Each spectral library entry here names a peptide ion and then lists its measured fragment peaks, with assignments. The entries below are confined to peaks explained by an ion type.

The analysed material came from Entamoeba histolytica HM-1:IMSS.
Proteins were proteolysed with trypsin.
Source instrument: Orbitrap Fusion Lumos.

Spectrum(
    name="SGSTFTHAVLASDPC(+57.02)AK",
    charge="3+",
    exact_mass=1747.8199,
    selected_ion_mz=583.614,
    peak_mz=[475.234, 748.329, 677.292, 861.412, 888.420, 789.352, 258.091, 960.480, 1031.517, 329.128, 218.150, 378.179, 386.176, 232.093, 802.890, 185.129, 590.260, 870.406, 209.104, 457.222, 831.396, 157.134, 230.096, 718.315, 771.338, 350.657, 238.120, 761.354, 310.151, 1001.506, 759.369, 159.077, 214.083, 315.130],
    abundance=[100, 33, 25, 24, 19, 16, 11, 10, 10, 9, 7, 7, 7, 6, 6, 6, 5, 5, 5, 5, 5, 5, 5, 4, 4, 4, 4, 4, 4, 4, 3, 3, 3, 3],
    ann=["y4", "y7", "y6", "y8", "b9", "b8", "int(PC(+57.02))", "y9", "y10", "int(PC(+57.02)A)", "y2", "y3", "b8-H2O 2+", "b3", "y15 2+", "int(LA)", "y5", "b9-H2O", "int(HA)", "y4-H2O", "y16 2+", "int(LA-CO)", "int(PC(+57.02)-CO)", "b7", "b8-H2O", "b7-H2O 2+", "y4 2+", "a8", "int(THA)", "b10", "y14 2+", "int(AS)", "b3-H2O", "b4-H2O"]
)
Match confidence: 0.99

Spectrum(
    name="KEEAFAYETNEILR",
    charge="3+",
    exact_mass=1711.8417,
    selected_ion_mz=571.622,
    peak_mz=[745.419, 676.329, 644.372, 874.462, 175.119, 401.287, 605.293, 530.329, 839.390, 856.452, 288.203, 857.443, 458.225, 648.335, 1037.523, 968.435, 207.113, 728.391, 1019.516, 216.098, 293.113, 658.316, 510.261, 258.145, 244.093, 265.117, 512.319, 271.176, 240.134, 627.348, 811.399, 587.282, 345.141, 270.193, 419.194, 577.297, 219.113, 235.108, 357.178, 821.388, 348.155, 158.093, 387.188, 440.215, 369.178, 201.087, 364.151],
    abundance=[100, 97, 65, 53, 40, 39, 35, 34, 34, 31, 30, 23, 16, 15, 14, 14, 13, 13, 12, 11, 11, 10, 10, 9, 9, 8, 8, 7, 7, 7, 7, 7, 7, 7, 6, 6, 6, 6, 5, 5, 5, 5, 5, 4, 4, 4, 4],
    ann=["y6", "b6", "y5", "y7", "y1", "y3", "b5", "y4", "b7", "y7-H2O", "y2", "y7-NH3", "b4", "a6", "y8", "b8", "int(AY-CO)", "y6-NH3", "y8-H2O", "int(TN)", "int(YE)", "b6-H2O", "y8-H2O 2+", "b2", "int(NE)", "int(YE-CO)", "y4-H2O", "y2-NH3", "b2-H2O", "y5-NH3", "a7", "b5-H2O", "int(ETN)", "y2-H2O", "int(EAFA)", "a5", "int(AF)", "int(AY)", "int(NEI)", "b7-H2O", "int(EAF)", "y1-NH3", "b3", "b4-H2O", "b3-H2O", "int(EA)", "int(AYE)"]
)
Match confidence: 0.99

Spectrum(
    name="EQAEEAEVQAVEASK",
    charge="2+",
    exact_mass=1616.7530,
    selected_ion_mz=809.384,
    peak_mz=[240.098, 311.135, 1031.536, 201.087, 1360.658, 960.499, 1160.579, 831.456, 258.108, 434.225, 732.388, 604.330, 1289.621, 330.129, 440.178, 312.119, 241.082, 533.293, 305.182, 715.362, 234.145, 329.145, 259.093, 569.219, 428.214, 1142.568, 416.212, 787.303, 173.092, 458.188, 640.257, 441.160, 299.172, 769.296, 401.167, 200.103, 300.156, 658.268, 942.486, 459.173, 1271.612, 714.378],
    abundance=[100, 63, 57, 55, 49, 46, 46, 45, 44, 42, 41, 39, 30, 28, 24, 24, 23, 22, 21, 19, 18, 16, 14, 14, 13, 12, 9, 9, 9, 9, 8, 8, 8, 7, 7, 7, 6, 6, 6, 5, 5, 5],
    ann=["b2-H2O", "b3-H2O", "y10", "int(AE)", "y13", "y9", "y11", "y8", "b2", "y4", "y7", "y6", "y12", "int(AEE)", "b4-H2O", "b3-NH3", "b2-NH3", "y5", "y3", "y7-NH3", "y2", "b3", "int(EE)", "b5-H2O", "int(AEVQ)", "y11-H2O", "y4-H2O", "b7", "int(AE-CO)", "b4", "b6-H2O", "b4-NH3", "int(VQA)", "b7-H2O", "int(AEEA)", "int(QA)", "int(AEV)", "b6", "y9-H2O", "int(EEAE)", "y12-H2O", "y7-H2O"]
)
Match confidence: 0.99

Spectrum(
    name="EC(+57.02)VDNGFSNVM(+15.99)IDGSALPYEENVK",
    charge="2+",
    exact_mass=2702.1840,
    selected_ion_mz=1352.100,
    peak_mz=[878.423, 1321.625, 1206.599, 991.508, 1581.745, 732.320, 1434.711, 489.267, 618.309, 360.224, 657.229, 290.080, 1517.746, 272.070, 1062.546, 1105.430, 633.251, 1881.888, 658.216, 861.403, 371.138, 1104.440, 519.208, 1817.890, 860.413, 1122.450, 390.167, 389.147, 1149.580, 1680.814, 486.164, 781.373, 1794.856, 805.282, 1616.814, 504.174, 246.181, 1730.859, 261.124, 675.240, 471.255, 1006.357, 448.186, 804.290, 2085.977, 375.133, 233.128, 1252.466, 600.206, 343.197],
    abundance=[100, 18, 17, 15, 12, 11, 10, 10, 9, 9, 9, 8, 8, 8, 8, 8, 7, 7, 7, 6, 6, 6, 5, 5, 5, 5, 4, 4, 4, 4, 4, 4, 3, 3, 3, 3, 3, 3, 2, 2, 2, 2, 2, 2, 2, 2, 2, 2, 2, 2],
    ann=["y7", "y12", "y11", "y8", "y14", "int(PYEENV)", "y13", "y4", "y5", "y3", "b6-H2O", "b2", "y14-CH4SO", "b2-H2O", "y9", "b10-NH3", "int(PYEEN)", "y17", "b6-NH3", "y7-NH3", "b3-H2O", "b10-H2O", "int(PYEE)", "y17-CH4SO", "y7-H2O", "b10", "int(PYE)", "b3", "y10", "y15", "b4-H2O", "y6", "y16", "b7-NH3", "y15-CH4SO", "b4", "y2", "y16-CH4SO", "int(PY)", "b6", "y4-H2O", "b9-NH3", "int(SNVM(+15.99))", "b7-H2O", "y19", "int(C(+57.02)VD)", "int(PY-CO)", "b11-NH3", "b5-H2O", "y3-NH3"]
)
Match confidence: 0.99